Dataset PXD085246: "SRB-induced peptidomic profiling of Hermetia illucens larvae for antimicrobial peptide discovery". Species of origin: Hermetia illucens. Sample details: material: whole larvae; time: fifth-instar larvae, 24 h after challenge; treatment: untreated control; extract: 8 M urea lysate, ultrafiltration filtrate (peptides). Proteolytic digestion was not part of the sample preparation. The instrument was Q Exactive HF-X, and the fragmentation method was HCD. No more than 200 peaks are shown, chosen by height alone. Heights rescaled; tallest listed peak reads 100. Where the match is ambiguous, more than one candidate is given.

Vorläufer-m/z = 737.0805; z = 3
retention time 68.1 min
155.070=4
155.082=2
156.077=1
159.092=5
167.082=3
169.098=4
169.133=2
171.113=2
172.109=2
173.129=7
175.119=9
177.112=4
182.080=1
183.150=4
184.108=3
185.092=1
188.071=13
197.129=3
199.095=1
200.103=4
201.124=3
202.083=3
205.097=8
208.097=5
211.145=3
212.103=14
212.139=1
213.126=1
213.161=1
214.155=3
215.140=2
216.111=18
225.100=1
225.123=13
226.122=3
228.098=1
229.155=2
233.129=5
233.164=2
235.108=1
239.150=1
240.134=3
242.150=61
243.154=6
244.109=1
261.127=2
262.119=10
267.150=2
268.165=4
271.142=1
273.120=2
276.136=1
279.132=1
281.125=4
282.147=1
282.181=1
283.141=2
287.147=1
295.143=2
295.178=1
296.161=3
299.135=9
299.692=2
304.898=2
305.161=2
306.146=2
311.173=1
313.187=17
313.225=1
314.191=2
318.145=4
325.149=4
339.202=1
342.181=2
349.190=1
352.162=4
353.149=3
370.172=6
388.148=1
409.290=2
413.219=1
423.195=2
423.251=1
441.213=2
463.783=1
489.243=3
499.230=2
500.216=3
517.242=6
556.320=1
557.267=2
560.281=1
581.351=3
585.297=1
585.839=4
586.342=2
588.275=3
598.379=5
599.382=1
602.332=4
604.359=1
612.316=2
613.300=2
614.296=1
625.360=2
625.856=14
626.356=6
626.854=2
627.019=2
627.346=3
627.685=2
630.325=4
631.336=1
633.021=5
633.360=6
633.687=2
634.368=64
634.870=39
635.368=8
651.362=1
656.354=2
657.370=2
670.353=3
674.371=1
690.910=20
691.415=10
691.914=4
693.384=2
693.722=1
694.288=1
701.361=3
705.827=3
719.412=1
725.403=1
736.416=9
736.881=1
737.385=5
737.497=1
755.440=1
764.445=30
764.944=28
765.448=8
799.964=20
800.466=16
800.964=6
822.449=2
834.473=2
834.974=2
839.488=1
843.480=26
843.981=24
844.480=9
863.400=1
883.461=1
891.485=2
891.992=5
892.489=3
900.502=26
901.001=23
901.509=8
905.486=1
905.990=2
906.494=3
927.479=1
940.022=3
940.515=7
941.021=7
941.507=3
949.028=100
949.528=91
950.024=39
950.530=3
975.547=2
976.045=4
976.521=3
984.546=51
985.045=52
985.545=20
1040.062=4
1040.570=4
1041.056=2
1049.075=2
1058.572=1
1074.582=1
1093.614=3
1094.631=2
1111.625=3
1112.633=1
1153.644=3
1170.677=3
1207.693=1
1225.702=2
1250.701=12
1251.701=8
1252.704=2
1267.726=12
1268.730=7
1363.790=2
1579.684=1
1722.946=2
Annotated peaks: y1 +R (175.12) | y5 (598.38) | y5^2 (299.69) | y8^2 +SQI (463.78) | y10 +PF (1170.68) | y10^2 (585.84) | y11 +P (1267.73) | y11^2 (634.37) | y12^2 +L (690.91) | y13^2 +F (764.45) | y14^2 +A (799.96) | y15^2 +S (843.48) | y16^2 +N (900.50) | y17^2 +P (949.03) | y17^3 (633.02) | y18^2 +A (984.55) | b2 +LQ (242.15) | b3 +A (313.19) | y5-NH3 (581.35) | y10-NH3 (1153.64) | y11-NH3 (1250.70) | y11-H2O^2 (625.36) | y11-NH3^2 (625.86) | y12-NH3 (1363.79) | y13-H2O^2 (755.44) | y15-H2O^2 (834.47) | y16-NH3^2 (891.99) | y17-H2O^2 (940.02) | y17-NH3^2 (940.52) | y18-H2O^2 (975.55) | y19-NH3^2 (1040.06) | b2-NH3 (225.12) | b3-H2O (295.18) | b3-NH3 (296.16) | a2 (214.16) | internal AP (169.10) | internal PV-CO (169.13) | internal VA (171.11) | internal QA-CO (172.11) | internal LP-CO (183.15) | internal PN-CO (184.11) | internal PV (197.13) | internal QA (200.10) | internal NS (202.08) | internal LP (211.15) | internal PN (212.10) | internal FS (235.11) | internal PVA (268.17) | internal NSA (273.12) | internal PNS-H2O (281.13) | internal APN (283.14) | internal PNS (299.14) | internal SAF (306.15) | internal QIP (339.20) | internal PPF (342.18) | internal APNS (370.17) | internal PNSAF (517.24) | internal PNSAFL (630.33) | internal PPFSQI (670.35) | b2+i (243.15) | b3+i (314.19) | y10^2+i (586.34) | y5+i (599.38) | y11-NH3^2+i (626.36) | y11-NH3^2+2i (626.85) | y17^3+i (633.36) | y11^2+i (634.87) | y11^2+2i (635.37) | y12^2+i (691.42) | y12^2+2i (691.91) | y13^2+i (764.94) | y13^2+2i (765.45) | y14^2+i (800.47) | y14^2+2i (800.96) | y15-H2O^2+i (834.97) | y15^2+i (843.98) | y15^2+2i (844.48) | y16-NH3^2+i (892.49) | y16^2+i (901.00) | y16^2+2i (901.51) | y17-NH3^2+i (941.02) | y17^2+i (949.53) | y17^2+2i (950.02) | y17^2+3i (950.53) | y18^2+i (985.05) | y18^2+2i (985.55) | y19-NH3^2+i (1040.57) | y11-NH3+i (1251.70) | y11-NH3+2i (1252.70) | y11+i (1268.73)
Leading candidate: LQAPNSAFLPPFSQIPVARR
Est. probability: 99%
Competing matches: none
Modified residues: none; Formula: C102H161N29O26; Calculated mass: 2208.2168 Da; Precursor mass error: +1.3 ppm; Share of listed intensity explained: 79%; Backbone bonds with an ion: 12 of 19; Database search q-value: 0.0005; Organism: Hermetia illucens; Order not fixed by the main ion series: L1-Q2, P11-F12, S13-I15, P16-R19